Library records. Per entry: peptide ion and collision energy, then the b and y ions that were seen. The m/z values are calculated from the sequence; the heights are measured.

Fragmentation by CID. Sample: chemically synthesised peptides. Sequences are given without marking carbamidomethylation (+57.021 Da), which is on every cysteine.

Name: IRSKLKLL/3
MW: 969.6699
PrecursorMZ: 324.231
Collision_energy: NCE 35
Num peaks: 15
132.1019 13 y1
243.1634 18 b4 2+
245.1860 4 y2
270.1924 7 b2
299.7054 6 b5 2+
307.7336 2 y5 2+
351.2496 2 y6 2+
357.2245 2 b3
363.7529 24 b6 2+
373.2809 13 y3
420.2949 46 b7 2+
429.3002 100 y7 2+
485.3195 10 b4
486.3650 14 y4
598.4035 3 b5

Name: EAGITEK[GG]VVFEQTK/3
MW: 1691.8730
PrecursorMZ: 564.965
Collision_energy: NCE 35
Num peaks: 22
248.1605 2 y2
326.6687 14 y5 2+
371.1925 1 b4
376.2029 1 y6 2+
376.2191 42 y3
425.7371 4 y7 2+
471.7482 3 b8 2+
472.2402 2 b5
505.2617 23 y4
521.2824 3 b9 2+
546.8060 9 y8 2+
601.2828 4 b6
611.3273 8 y9 2+
652.3301 100 y5
659.3379 2 b11 2+
661.8512 52 y10 2+
718.3932 2 y11 2+
746.9039 9 y12 2+
751.3985 54 y6
773.8910 4 b13 2+
782.4225 1 y13 2+
850.4669 7 y7

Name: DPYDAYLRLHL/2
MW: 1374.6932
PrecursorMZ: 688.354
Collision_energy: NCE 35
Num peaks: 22
269.1608 4 y2
376.1503 6 b3
382.2449 3 y3
443.2689 2 y7 2+
491.1772 9 b4
497.7351 1 b8 2+
500.7823 2 y8 2+
538.3460 9 y4
554.2771 1 b9 2+
562.2144 7 b5
582.3140 12 y9 2+
622.8066 30 b10 2+
630.8404 100 y10 2+
651.4301 13 y5
725.2777 5 b6
814.4934 12 y6
838.3618 3 b7
885.5305 17 y7
994.4629 6 b8
1000.5574 11 y8
1107.5470 12 b9
1163.6207 2 y9

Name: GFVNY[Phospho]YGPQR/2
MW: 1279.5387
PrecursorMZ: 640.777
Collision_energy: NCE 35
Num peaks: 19
205.0972 9 b2
303.1775 3 y2
304.1656 18 b3
310.6612 1 y5 2+
400.2303 41 y3
418.2085 11 b4
432.1760 3 y6 2+
457.2518 74 y4
538.7317 100 y8 2+
612.2659 12 y9 2+
620.3151 88 y5
661.2382 46 b5
824.3015 35 b6
863.3447 32 y6
881.3229 20 b7
977.3877 78 y7
978.3757 36 b8
1076.4561 4 y8
1106.4343 13 b9

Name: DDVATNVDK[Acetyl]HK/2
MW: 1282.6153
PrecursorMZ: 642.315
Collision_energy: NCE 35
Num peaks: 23
231.0612 6 b2
284.1717 8 y2
330.1296 33 b3
391.7114 2 y6 2+
401.1667 21 b4
442.2352 13 y7 2+
454.2773 33 y3
477.7538 67 y8 2+
500.7327 3 b9 2+
502.2144 16 b5
527.2880 93 y9 2+
569.3042 62 y4
584.8015 27 y10 2+
616.2573 4 b6
668.3726 34 y5
715.3257 22 b7
782.4155 69 y6
830.3527 6 b8
883.4632 100 y7
954.5003 80 y8
1000.4582 3 b9
1053.5687 2 y9
1137.5171 15 b10

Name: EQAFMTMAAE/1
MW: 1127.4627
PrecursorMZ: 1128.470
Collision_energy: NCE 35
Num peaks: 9
522.2228 4 y5
607.2545 6 b5
653.2633 13 y6
708.3021 9 b6
800.3317 8 y7
839.3427 27 b7
871.3688 5 y8
910.3798 62 b8
981.4169 100 b9